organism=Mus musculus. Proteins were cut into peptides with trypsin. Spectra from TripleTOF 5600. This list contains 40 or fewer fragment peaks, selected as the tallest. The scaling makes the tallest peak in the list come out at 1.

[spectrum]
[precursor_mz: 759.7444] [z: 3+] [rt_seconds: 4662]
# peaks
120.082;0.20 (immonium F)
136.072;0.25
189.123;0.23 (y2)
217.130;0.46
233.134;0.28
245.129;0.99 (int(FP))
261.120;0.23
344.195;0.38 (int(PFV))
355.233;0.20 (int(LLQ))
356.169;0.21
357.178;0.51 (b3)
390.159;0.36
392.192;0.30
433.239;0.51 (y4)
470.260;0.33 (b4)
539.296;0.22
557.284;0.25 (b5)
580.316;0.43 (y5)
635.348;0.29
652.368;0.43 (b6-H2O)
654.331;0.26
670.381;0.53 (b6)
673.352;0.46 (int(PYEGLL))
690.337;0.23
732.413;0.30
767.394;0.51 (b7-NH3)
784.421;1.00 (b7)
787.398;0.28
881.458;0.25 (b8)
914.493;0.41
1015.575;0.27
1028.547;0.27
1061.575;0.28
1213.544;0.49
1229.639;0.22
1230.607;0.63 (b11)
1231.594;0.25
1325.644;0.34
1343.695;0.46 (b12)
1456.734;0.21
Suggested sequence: LENLSLNPYEGLLLQFPFVA [high, 99%]
Elemental formula: C109H165N23O30; Monoisotopic mass: 2276.2093 Da; Precursor mass error: +0.9 ppm; Share of listed intensity explained: 56%; Backbone bonds with an ion: 11 of 19; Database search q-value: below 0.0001; From protein: Amino acid transporter heavy chain SLC3A2 (Slc3a2, P10852); Residues: 507-526